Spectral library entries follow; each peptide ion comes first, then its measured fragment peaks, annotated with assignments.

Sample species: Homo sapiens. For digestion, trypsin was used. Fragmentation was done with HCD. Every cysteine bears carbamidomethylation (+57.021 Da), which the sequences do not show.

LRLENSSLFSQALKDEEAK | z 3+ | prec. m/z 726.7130
1459.779  183 "b13"
1431.775  75
1346.697  130 "b12"
1275.658  98 "b11"
1265.632  141 "y11"
1148.594  103
1147.608  174 "b10"
1129.584  125 "b10-18"
1118.564  306 "y10"
1060.575  383 "b9"
1032.565  187
1031.526  85 "y9"
1014.504  136 "y9-17"
983.495  115
981.495  239
981.003  149 "b17^2+"
916.484  128
913.504  999 "b8"
903.474  416 "y8"
885.511  298 "a8"
851.952  182 "b15^2+"
832.436  342 "y7"
825.928  160
800.422  506 "b7"
782.408  336 "b7-18"
772.419  98
721.036  143 "precursor-17^3+"
719.352  383 "y6"
713.389  131 "b6"
701.342  95 "y6-18"
696.889  83
686.324  151
674.355  116 "b12^2+ 13C"
673.852  104 "b12^2+"
633.317  123 "y11^2+"
626.356  139 "b5"
591.258  334 "y5"
573.248  121 "y5-18"
559.784  171 "y10^2+"
512.315  144 "b4"
507.759  85 "y9-17^2+"
502.208  107 "internal KDEE"
484.203  72
476.232  255 "y4"
458.220  96 "y4-18"
448.251  109 "b8-18^2+"
391.707  134 "b7-18^2+"
386.212  116
383.199  71
382.703  125
374.117  105 "internal DEE"
347.191  73 "y3"
329.180  154 "y3-18"
287.133  99 "internal SQA"
270.191  86 "b2"
253.165  155 "b2-17"
218.148  598 "y2"
217.080  69
216.096  102 "internal SQ"
200.138  109 "y2-18"
147.112  210 "y1"
130.086  177 "y1-17"
129.102  503 "y1-18"
120.080  614 "imm. F"
Confidence in the match: 99%